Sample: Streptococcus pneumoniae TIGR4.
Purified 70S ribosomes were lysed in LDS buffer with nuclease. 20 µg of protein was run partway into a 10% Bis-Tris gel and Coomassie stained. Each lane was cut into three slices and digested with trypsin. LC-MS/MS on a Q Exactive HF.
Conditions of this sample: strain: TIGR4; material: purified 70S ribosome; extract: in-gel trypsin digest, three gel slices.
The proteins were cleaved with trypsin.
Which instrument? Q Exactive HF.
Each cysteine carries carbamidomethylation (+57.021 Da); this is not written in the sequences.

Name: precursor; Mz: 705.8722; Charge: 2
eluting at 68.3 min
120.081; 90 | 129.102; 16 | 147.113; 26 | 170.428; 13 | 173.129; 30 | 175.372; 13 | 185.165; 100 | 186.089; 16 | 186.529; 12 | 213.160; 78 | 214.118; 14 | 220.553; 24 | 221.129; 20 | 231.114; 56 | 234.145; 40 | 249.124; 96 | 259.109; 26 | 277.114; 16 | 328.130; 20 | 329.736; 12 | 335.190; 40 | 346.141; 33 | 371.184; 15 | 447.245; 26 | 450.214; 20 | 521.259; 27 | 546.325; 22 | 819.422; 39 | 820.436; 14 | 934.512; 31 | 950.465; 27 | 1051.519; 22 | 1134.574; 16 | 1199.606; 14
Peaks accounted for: [(185.165, "a2"), (249.124, "FT internal"), (120.081, "imm(F)"), (213.160, "b2"), (231.114, "FT-H2O internal"), (335.190, "y3"), (234.145, "y2"), (819.422, "y8"), (950.465, "y9"), (521.259, "y5"), (147.113, "y1"), (1051.519, "y10"), (450.214, "y4"), (221.129, "FT-CO internal"), (186.089, "NA internal"), (129.102, "y1-H2O")]
Proposed peptide: VLFTMINAADTSK, probability 99%
Modifications: none; Formula: C62H103N15O20S; Precursor error: +5.2 ppm; Explained intensity: 67%; Bond coverage: 9 of 12; Taxon: Streptococcus pneumoniae; Stretches of unproven order: V1-L2, I6-A8